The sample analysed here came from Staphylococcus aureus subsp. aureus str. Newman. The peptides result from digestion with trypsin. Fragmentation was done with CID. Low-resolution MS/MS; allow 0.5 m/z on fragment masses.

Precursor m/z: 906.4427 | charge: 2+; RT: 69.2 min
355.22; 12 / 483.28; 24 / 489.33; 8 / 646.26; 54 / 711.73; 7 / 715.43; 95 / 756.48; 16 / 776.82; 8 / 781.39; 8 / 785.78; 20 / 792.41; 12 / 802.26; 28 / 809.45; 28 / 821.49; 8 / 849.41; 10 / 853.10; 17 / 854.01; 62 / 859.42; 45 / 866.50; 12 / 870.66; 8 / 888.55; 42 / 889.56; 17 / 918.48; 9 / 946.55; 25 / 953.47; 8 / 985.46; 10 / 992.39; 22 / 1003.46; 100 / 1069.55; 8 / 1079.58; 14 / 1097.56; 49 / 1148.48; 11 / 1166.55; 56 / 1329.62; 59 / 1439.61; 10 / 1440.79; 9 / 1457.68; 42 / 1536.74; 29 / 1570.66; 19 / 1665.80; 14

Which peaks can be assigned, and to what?
mz,ion
489.33,y4
715.43,y6 +PE
802.26,y7 +S
859.42,y8 +G
946.55,y9 +S
1003.46,y10 +G
1166.55,y11 +Y
1329.62,y12 +Y
1457.68,y13 +Q
1570.66,y14 +I
785.78,y14++
821.49,y15++ +A
355.22,b3 +(+57.02)-IAI
483.28,b4 +Q
646.26,b5 +Y
809.45,b6 +Y
866.50,b7 +G
953.47,b8 +S
1097.56,b10 +GS
1536.74,b14
1665.80,b15 +E
985.46,y10-H2O
1148.48,y11-H2O
1439.61,y13-H2O
776.82,y14-H2O++
792.41,b6-NH3
849.41,b7-NH3
1079.58,b10-H2O
781.39,a6
1069.55,a10
1440.79,y13-H2O 13C

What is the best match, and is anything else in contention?
(+57.02)-IAIQYYGSGSPENVEK - 90%